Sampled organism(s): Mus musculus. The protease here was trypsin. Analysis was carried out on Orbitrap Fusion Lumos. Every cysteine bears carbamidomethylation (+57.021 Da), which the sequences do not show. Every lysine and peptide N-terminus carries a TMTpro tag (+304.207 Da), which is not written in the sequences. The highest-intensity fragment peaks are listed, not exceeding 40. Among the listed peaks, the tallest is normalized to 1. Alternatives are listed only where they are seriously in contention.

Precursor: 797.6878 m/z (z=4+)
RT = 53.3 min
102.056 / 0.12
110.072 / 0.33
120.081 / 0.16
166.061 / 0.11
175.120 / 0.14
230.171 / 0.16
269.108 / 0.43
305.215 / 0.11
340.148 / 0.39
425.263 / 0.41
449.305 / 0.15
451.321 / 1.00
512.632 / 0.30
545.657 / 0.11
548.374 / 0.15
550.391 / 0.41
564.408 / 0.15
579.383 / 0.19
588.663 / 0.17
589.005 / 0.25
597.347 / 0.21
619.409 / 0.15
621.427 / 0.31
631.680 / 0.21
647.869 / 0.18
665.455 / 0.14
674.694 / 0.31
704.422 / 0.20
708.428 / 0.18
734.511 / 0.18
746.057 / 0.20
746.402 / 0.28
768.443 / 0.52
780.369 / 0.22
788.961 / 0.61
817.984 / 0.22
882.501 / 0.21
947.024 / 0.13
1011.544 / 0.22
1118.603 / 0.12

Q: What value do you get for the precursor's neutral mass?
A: The value is 3186.722 Da, the product of (m/z − 1.00728) and 4.

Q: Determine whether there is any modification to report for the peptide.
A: Affirmative: oxidation on M18.

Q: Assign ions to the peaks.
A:
  451.321 y1
  768.443 b10²⁺
  550.391 y2
  110.072 Imm-H
  621.427 y3
  674.694 b14³⁺
  512.632 b10³⁺
  817.984 b11²⁺
  1011.544 b14²⁺
  631.680 b13³⁺
  882.501 b12²⁺
  597.347 b7²⁺
  746.057 b16³⁺
  704.422 b9²⁺
  734.511 y4
  647.869 b8²⁺
  588.663 b12³⁺
  947.024 b13²⁺
  1118.603 b16²⁺
  102.056 Imm-E
  305.215 tag ion
  545.657 b11³⁺

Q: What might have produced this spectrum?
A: RPIAQWHTLQVEEEVDAM(ox)LAVK
Confidence: probable, 90%

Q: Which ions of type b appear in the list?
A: b7, b8, b9, b10, b11, b12, b13, b14 and b16.

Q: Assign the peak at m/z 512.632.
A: m/z 512.632, ion b10³⁺, the first 10 residues (RPIAQWHTLQ), charge 3+.

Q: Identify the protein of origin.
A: Synaptotagmin-1 (Syt1, P46096), residues 399 to 420.